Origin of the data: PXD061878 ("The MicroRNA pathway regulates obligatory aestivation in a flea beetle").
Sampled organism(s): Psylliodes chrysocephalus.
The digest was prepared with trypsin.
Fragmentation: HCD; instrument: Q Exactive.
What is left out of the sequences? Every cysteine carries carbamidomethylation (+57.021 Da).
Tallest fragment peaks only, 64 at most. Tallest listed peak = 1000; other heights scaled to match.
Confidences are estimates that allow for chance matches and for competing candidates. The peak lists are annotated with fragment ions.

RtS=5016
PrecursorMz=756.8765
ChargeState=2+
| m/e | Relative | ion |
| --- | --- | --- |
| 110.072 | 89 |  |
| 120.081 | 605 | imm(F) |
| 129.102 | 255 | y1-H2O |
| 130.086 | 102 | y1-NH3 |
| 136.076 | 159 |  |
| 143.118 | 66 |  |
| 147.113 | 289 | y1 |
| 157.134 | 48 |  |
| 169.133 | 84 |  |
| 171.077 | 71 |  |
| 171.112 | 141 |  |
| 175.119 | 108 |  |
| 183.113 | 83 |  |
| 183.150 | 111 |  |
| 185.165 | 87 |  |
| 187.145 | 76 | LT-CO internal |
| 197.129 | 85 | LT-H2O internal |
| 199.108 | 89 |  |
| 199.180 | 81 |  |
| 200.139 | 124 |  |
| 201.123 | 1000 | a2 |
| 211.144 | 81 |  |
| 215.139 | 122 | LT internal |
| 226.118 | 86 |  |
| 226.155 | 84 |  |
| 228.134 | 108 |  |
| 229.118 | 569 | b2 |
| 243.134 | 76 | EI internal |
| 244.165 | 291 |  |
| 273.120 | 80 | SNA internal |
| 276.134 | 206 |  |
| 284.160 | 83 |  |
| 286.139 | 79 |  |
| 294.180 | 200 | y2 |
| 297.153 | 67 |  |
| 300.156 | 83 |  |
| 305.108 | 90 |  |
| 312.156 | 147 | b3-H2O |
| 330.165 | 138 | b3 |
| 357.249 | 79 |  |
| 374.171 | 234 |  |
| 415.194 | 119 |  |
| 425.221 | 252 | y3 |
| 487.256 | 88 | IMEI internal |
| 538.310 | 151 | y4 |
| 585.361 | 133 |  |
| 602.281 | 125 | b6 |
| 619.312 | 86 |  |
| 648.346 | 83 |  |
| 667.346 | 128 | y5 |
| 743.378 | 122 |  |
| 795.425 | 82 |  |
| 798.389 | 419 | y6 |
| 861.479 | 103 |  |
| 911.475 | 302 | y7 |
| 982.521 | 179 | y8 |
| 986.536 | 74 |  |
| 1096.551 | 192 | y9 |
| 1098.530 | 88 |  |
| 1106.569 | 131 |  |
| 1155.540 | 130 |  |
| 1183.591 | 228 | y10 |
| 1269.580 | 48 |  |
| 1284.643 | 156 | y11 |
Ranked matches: {"DLTSNAIMEIMFK": "99%"}
Mods: none
Elemental formula: C66H109N15O21S2
Theoretical neutral mass: 1511.7364 Da
Precursor mass error: +1.4 ppm
Matched intensity: 59%
Bond coverage: 11 of 12
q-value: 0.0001
Protein: Ubiquitin conjugation factor E4 B (PSYICH_LOCUS10568, A0A9P0CV37)
Location: 210-222